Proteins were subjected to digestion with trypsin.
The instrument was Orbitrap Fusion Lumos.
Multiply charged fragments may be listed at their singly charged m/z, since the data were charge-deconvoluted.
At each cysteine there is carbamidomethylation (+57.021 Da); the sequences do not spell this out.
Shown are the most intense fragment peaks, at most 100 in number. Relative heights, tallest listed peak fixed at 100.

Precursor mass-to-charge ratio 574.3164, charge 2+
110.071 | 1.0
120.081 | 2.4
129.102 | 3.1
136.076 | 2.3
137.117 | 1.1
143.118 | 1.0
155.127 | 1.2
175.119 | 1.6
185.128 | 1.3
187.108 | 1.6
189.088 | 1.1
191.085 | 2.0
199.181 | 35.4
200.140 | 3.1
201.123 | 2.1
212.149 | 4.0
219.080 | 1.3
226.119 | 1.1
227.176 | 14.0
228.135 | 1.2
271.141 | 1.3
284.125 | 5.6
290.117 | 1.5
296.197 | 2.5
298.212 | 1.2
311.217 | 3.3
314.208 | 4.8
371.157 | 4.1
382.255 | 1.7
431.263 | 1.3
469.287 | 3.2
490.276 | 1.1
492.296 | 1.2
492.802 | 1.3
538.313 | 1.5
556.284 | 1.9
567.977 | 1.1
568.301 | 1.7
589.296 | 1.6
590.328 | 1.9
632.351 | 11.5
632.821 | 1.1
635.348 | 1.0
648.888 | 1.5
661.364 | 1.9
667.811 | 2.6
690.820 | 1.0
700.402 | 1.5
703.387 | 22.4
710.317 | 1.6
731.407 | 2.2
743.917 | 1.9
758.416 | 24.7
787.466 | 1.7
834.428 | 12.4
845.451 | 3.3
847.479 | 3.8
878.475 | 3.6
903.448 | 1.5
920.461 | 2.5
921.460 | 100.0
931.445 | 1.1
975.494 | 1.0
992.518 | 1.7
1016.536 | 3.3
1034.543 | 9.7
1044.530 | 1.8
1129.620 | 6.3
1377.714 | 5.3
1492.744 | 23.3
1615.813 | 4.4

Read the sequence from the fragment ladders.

Neutral precursor mass: 1146.618 Da, from m/z 574.3164 at charge 2+.

y series, read from the C-terminus, beginning at water plus a proton (19.018):
y1 155.127: +136.109 = K(+8.01)
y2 212.149: +57.022 = G
y3 311.217: +99.068 = V
y4 382.255: +71.038 = A
y5 469.287: +87.032 = S
y6 632.351: +163.064 = Y
y7 703.387: +71.036 = A
y8 834.428: +131.041 = M
y9 921.460: +87.032 = S
y10 1034.543: +113.083 = L/I
The whole peptide (MH+) lies 113.08 above the last y ion, matching L/I

Stepping through the b ions from the N-terminus, beginning from a proton (1.007):
b2 227.176: +226.169 = perhaps L/I + L/I
b3 314.208: +87.032 = S

The peptide comes out as LLSMAYSAVGK(+8), calculated mass 1146.620 Da. The steps do not tell L from I, so the letters chosen there are not shown by the ladders.

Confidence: very high, 99%
Fragment annotation: y1 (155.13), y2 (212.15), y3 (311.22), y4 (382.26), y5 (469.29), y6 (632.35), y7 (703.39), y8 (834.43), y9 (921.46), y10 (1034.54), b2 (227.18), b3 (314.21), y1-H2O (137.12), y9-H2O (903.45), y10-H2O (1016.54), b3-H2O (296.20), b10-H2O (975.49), a2 (199.18), int. SM-CO (191.09), int. LS (201.12), int. SM (219.08), int. AVG (228.14), int. SMA (290.12), imm. Y (136.08)